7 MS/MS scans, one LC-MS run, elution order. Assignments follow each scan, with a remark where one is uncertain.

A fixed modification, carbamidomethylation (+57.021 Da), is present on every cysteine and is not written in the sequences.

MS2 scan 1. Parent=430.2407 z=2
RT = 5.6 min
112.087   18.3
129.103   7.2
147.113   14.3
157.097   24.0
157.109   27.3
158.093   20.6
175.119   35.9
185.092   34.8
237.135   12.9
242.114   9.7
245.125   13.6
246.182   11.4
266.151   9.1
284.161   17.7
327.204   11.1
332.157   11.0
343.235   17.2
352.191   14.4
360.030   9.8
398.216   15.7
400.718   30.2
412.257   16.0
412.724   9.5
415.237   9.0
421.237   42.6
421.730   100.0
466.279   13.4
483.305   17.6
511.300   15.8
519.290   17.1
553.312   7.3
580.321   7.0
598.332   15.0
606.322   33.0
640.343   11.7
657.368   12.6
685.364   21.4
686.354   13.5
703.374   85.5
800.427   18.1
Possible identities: no reliable match

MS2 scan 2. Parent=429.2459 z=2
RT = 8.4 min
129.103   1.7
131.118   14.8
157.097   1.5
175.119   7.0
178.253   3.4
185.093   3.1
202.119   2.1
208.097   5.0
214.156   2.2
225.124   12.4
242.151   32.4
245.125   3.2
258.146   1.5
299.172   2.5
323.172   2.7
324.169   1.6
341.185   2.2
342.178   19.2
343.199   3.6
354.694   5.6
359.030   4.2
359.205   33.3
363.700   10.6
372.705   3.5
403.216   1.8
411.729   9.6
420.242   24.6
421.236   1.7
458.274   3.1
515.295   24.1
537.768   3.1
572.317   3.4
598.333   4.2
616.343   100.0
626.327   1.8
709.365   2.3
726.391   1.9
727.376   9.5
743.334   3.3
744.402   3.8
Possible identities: none found

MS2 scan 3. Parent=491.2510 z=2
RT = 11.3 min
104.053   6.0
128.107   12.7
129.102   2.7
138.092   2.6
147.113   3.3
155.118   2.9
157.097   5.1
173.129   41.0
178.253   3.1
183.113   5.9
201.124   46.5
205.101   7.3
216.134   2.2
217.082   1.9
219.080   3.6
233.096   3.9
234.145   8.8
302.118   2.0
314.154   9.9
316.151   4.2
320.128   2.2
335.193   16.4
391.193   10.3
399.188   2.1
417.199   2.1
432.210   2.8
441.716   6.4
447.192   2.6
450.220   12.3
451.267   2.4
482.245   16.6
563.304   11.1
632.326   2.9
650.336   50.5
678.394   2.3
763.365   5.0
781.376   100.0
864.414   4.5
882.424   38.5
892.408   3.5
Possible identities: no reliable match

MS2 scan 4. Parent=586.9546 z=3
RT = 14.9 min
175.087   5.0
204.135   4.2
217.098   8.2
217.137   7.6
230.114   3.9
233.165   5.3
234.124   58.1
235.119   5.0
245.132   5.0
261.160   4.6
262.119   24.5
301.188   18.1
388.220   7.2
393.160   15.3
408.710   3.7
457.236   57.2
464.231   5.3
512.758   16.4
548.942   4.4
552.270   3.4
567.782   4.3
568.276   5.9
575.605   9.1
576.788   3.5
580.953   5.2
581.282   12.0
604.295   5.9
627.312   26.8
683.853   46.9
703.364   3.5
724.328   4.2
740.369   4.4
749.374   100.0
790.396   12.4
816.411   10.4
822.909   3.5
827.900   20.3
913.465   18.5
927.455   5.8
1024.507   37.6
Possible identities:
- NFMLTQPHSVSESPGK - very high
Fragment ions: 204.135 is y2, 217.137 is internal ML-CO, 230.114 is internal TQ, 234.124 is a2, 235.119 is internal PH, 245.132 is internal ML, 262.119 is b2, 301.188 is y3, 388.220 is y4, 393.160 is b3, 464.231 is y9++, 512.758 is y10++, 548.942 is y15+++, 567.782 is y11-H2O++, 568.276 is y11-NH3++, 576.788 is y11++, 580.953 is precursor-H2O+++, 581.282 is precursor-NH3+++, 604.295 is y6, 627.312 is y12++, 683.853 is y13++, 703.364 is y7, 740.369 is y14-H2O++, 749.374 is y14++, 790.396 is y8, 822.909 is y15++, 927.455 is y9, 1024.507 is y10

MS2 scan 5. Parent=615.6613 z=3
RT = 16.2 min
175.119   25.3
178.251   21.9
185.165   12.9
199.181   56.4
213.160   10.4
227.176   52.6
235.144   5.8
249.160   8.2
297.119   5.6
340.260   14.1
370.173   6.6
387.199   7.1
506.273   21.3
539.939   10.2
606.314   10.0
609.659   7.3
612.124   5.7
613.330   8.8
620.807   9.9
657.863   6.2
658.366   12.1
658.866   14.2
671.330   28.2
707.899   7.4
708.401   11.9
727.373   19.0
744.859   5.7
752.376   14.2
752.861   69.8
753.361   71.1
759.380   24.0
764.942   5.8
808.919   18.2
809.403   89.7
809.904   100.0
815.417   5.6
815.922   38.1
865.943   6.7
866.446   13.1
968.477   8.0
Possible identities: not identified

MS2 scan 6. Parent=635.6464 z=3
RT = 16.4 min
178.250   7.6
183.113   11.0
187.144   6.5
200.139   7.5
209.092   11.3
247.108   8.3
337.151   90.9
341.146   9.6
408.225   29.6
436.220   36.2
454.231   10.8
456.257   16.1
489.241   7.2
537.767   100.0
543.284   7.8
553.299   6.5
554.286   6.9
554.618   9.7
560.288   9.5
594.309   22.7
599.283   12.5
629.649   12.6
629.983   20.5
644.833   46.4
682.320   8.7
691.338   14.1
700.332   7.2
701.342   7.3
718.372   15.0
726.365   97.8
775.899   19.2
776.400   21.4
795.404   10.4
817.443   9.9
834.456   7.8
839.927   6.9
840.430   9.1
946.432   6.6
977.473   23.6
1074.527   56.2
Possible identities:
- EPQVYTLPPSREEMTK - moderate
- EPQVYTLPPSQE(me)E(me)MTK - very low
More than one peptide fits the precursor and some of the fragments.
Fragment ions, assuming the first: 209.092 is b2-H2O, 337.151 is b3-H2O, 436.220 is b4-H2O, 454.231 is b4, 489.241 is y8++, 537.767 is y9++, 560.288 is y14+++, 594.309 is y10++, 599.283 is b5-H2O, 629.649 is precursor-H2O+++, 629.983 is precursor-NH3+++, 644.833 is y11++, 700.332 is b6-H2O, 726.365 is y12++, 775.899 is y13++, 776.400 is y13++ isotope, 839.927 is y14++, 840.430 is y14++ isotope, 977.473 is y8, 1074.527 is y9

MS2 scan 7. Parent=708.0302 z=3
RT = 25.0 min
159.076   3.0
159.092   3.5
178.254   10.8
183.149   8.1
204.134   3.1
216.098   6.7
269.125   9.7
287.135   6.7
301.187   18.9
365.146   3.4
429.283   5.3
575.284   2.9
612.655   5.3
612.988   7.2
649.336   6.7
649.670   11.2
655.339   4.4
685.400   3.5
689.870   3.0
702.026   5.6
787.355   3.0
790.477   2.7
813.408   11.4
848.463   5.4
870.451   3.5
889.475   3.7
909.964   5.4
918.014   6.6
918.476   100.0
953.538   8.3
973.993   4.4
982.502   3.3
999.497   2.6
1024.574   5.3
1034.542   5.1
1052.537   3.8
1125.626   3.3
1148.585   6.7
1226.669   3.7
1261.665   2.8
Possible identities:
- ASQSINTW(ox)LAWYQQKPGK - very low
Fragment ions: 159.076 is b2, 159.092 is W immonium, 204.134 is y2, 216.098 is internal SQ, 269.125 is b3-H2O, 287.135 is b3, 301.187 is y3, 429.283 is y4, 612.655 is y15+++, 612.988 is y15+++ isotope, 655.339 is y16+++, 685.400 is y6, 702.026 is precursor-H2O+++, 848.463 is y7, 909.964 is y15-NH3++, 918.476 is y15++, 973.993 is y16-NH3++, 982.502 is y16++, 999.497 is b9-H2O, 1034.542 is y8

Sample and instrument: Species sampled: Homo sapiens. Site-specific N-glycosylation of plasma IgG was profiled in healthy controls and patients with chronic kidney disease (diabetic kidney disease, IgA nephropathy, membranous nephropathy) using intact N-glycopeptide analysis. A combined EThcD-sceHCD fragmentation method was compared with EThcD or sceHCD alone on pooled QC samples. Protease used: trypsin. Spectra from Orbitrap Fusion Lumos, fragmentation method HCD.